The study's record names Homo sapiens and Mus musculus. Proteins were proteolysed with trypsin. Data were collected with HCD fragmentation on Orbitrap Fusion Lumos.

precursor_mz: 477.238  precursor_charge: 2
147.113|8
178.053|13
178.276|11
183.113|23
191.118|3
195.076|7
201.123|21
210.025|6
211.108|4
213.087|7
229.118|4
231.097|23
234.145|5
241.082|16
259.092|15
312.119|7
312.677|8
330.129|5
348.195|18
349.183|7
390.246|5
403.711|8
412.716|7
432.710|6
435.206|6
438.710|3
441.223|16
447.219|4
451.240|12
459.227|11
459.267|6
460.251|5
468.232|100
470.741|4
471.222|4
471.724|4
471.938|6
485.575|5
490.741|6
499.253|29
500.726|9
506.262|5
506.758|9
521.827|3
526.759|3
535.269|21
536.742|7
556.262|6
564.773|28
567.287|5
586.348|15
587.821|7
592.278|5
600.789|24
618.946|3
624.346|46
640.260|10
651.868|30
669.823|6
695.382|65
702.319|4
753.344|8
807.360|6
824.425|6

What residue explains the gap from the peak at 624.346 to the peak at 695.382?
The two peaks differ by 71.036; this matches alanine (A), residue mass 71.037.

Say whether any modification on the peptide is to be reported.
Nope.

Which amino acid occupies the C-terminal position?
That is lysine (K).

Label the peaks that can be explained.
y(1) (147.11), a(2) (231.10), y(2) (234.15), b(2)-18 (241.08), b(2) (259.09), b(3)-18 (312.12), y(5)(2+) (312.68), b(3) (330.13), y(6)(2+) (348.20), y(3) (390.25), y(7)-18(2+) (403.71), y(7)(2+) (412.72), y(4)-18 (459.27), y(4)-17 (460.25), parent-18(2+) (468.23), y(5) (624.35), y(6) (695.38), b(6)-18 (702.32), b(7) (807.36), y(7) (824.43)

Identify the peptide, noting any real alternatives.
EEAFSRSK, probability 99%

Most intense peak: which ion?
The peak at m/z 468.232 is parent-18(2+): the whole peptide after loss of water.